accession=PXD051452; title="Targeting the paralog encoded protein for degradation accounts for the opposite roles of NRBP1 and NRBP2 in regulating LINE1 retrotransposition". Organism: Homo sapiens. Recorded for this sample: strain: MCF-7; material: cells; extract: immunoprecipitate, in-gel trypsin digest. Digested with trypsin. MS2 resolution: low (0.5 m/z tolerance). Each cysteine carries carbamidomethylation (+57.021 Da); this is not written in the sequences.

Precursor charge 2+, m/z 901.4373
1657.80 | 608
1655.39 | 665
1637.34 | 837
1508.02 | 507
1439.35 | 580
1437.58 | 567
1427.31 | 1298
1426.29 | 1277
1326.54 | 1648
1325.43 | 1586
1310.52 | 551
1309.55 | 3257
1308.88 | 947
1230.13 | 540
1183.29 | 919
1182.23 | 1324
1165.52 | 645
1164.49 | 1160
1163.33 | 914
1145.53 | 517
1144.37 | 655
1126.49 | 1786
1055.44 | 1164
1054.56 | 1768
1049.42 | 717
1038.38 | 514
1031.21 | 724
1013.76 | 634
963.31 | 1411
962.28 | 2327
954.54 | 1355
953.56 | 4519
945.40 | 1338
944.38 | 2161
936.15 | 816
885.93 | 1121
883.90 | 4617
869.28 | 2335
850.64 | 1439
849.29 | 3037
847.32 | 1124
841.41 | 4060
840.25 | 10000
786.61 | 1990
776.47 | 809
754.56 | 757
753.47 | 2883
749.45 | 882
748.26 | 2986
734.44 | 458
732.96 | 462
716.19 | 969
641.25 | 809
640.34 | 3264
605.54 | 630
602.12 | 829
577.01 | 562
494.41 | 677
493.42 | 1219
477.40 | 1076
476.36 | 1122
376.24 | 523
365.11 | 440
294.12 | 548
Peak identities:
294.12	y2
365.11	y3
493.42	y4
640.34	y5
753.47	y6
840.25	y7
953.56	y8
1054.56	y9
1325.43	y11
376.24	b3
748.26	b6
849.29	b7
962.28	b8
1049.42	b9
1309.55	b11
1437.58	b12
1164.49	y10-18
602.12	b5-18
944.38	b8-18
1031.21	b9-18
1144.37	b10-18
641.25	y5 M+1
749.45	b6 M+1
754.56	y6 M+1
841.41	y7 M+1
954.54	y8 M+1
963.31	b8 M+1
1055.44	y9 M+1
1310.52	b11 M+1
1326.54	y11 M+1
Proposed sequence: DPYTE[+14.0157]QTISLFQAM[+15.9949]K - highly likely
Chemical formula: C80H124N18O27S
Theoretical neutral mass: 1800.8604 Da
Mass error: -0.2 ppm
Backbone bonds with an ion: 10 of 14
From protein: Plectin (PLEC, Q15149)